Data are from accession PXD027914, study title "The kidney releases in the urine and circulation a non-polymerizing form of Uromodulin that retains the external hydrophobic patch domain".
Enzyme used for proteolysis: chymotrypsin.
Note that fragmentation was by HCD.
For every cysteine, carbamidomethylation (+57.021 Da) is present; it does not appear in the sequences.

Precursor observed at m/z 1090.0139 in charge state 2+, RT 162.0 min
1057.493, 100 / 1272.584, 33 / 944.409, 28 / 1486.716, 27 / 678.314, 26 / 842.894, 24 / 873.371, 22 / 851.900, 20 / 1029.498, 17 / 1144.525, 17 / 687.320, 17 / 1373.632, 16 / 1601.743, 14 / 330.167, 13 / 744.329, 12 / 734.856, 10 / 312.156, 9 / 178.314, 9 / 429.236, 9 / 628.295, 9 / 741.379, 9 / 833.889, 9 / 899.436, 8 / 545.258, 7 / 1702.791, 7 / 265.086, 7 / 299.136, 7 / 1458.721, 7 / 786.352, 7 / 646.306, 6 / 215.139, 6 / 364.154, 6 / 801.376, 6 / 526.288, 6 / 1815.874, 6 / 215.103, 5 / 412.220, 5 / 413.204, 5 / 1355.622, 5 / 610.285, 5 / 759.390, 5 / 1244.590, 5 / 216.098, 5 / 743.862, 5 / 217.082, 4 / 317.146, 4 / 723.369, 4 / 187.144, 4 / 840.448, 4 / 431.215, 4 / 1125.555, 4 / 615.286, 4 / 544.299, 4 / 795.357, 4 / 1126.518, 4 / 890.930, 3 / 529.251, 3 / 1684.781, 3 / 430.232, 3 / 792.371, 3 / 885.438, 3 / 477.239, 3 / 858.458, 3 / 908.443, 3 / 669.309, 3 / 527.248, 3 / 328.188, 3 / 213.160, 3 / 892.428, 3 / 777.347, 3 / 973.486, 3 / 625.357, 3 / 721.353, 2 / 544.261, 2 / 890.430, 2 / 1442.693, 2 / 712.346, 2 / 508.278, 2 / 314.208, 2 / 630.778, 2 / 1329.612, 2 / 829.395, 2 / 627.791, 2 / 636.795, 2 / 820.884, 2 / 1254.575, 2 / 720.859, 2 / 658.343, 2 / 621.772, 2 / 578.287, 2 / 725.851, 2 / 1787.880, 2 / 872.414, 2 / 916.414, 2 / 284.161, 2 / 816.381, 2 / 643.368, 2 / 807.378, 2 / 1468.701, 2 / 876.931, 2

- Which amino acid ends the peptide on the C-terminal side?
  M, methionine.

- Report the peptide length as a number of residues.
  20 residues.

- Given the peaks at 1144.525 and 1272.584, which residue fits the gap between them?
  The step is 128.059; glutamine (Q) has residue mass 128.059 and matches it.

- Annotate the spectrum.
  265.086  y2
364.154  y3
477.239  y4
578.287  y5
615.286  b6
744.329  b7
873.371  b8
944.409  b9
1057.493  b10
529.251  b10 2+
1144.525  b11
1272.584  b12
636.795  b12 2+
1373.632  b13
687.320  b13 2+
1486.716  b14
743.862  b14 2+
1601.743  b15
801.376  b15 2+
1702.791  b16
851.900  b16 2+
1815.874  b17
908.443  b17 2+
1126.518  b11-H2O
1254.575  b12-H2O
627.791  b12-H2O 2+
1355.622  b13-H2O
678.314  b13-H2O 2+
1468.701  b14-H2O
734.856  b14-H2O 2+
792.371  b15-H2O 2+
1684.781  b16-H2O
842.894  b16-H2O 2+
899.436  b17-H2O 2+
916.414  a9
1029.498  a10
1244.590  a12
1458.721  a14
1787.880  a17
187.144  internal TI-CO
213.160  internal IV
215.103  internal VD
215.139  internal TI
216.098  internal QS
217.082  internal DT
299.136  internal SQT-H2O
312.156  internal TID-H2O
314.208  internal TIV
317.146  internal SQT
328.188  internal IVD
330.167  internal TID
429.236  internal DTIV
430.232  internal ISQT
431.215  internal TIDT

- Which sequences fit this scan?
  GQSRDAEEAISQTIDTIVDM [confident]

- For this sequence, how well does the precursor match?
  Calculated m/z 1090.0128 implies an error of +1.0 ppm.

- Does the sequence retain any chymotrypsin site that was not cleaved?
  There are none.